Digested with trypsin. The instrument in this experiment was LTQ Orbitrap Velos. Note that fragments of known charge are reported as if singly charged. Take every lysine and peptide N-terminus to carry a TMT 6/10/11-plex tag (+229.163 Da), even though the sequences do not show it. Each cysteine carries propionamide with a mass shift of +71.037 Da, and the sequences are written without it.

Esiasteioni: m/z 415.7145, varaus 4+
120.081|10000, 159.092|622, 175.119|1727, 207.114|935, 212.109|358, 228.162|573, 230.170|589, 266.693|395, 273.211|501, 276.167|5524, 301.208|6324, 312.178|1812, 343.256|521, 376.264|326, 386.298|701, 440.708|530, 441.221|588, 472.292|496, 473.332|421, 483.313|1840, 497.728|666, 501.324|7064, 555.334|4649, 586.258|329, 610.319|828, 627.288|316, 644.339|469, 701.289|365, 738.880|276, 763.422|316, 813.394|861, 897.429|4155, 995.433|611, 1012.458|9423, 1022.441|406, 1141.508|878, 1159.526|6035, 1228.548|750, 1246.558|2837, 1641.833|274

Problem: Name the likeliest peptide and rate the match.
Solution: ALSFDNRGEEHR (near certain)

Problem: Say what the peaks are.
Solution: 120.081 -> imm F, 1012.458 -> y8, 501.324 -> b3, 301.208 -> b1, 1159.526 -> y9, 897.429 -> y7, 1246.558 -> y10, 483.313 -> b3-H2O, 312.178 -> y2, 175.119 -> y1, 1141.508 -> y9-H2O, 610.319 -> b9²⁺, 1228.548 -> y10-H2O, 386.298 -> a2, 497.728 -> y8-H2O²⁺, 995.433 -> y8-NH3, 230.170 -> whole tag, 441.221 -> y3, 440.708 -> y7-NH3²⁺, 273.211 -> a1, 473.332 -> a3, 212.109 -> y3-H2O²⁺, 627.288 -> y5, 763.422 -> b5

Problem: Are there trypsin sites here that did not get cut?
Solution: n = 1; after R7.

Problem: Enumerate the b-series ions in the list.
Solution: b1, b3, b5 and b9.

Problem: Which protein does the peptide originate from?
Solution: Protein kinase C epsilon type (Prkce, P16054), residues 366 to 377.